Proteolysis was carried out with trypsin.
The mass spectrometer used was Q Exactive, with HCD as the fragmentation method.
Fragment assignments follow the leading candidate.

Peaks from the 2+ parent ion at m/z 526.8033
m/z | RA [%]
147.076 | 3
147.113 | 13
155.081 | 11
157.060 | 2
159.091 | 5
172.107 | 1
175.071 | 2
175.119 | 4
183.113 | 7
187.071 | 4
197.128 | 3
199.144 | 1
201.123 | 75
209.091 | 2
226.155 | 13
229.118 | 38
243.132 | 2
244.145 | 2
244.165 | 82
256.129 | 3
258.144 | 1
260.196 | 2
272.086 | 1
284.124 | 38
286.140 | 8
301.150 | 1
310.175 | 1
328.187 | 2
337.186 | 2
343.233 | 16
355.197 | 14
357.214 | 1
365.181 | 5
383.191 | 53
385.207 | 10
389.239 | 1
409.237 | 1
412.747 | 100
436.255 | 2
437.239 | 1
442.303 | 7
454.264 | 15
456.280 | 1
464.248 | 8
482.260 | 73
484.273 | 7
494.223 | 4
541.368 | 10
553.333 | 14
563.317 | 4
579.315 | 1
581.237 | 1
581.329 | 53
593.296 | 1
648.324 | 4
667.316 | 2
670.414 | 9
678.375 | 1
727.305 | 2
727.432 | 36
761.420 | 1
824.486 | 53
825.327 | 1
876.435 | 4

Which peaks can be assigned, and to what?
147.11	y1
244.17	y2
343.23	y3
442.30	y4
541.37	y5
670.41	y6
727.43	y7
824.49	y8
412.75	y8++
229.12	b2
383.19	b4
226.16	y2-H2O
365.18	b4-H2O
494.22	b5-H2O
593.30	b6-H2O
201.12	a2
355.20	a4
155.08	int(PG)
187.07	int(GE)
197.13	int(VP)
199.14	int(VV)
284.12	int(EPG)
286.14	int(GEV)
310.18	int(EVV-H2O)
328.19	int(EVV)
385.21	int(GEVV)
482.26	int(PGEVV)
581.33	int(PGEVVV)

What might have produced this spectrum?
VEPGEVVVPK
Estimated confidence: 99%
Lower-ranked matches: none

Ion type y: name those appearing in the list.
y1, y2, y3, y4, y5, y6, y7 and y8.

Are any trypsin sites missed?
No, none.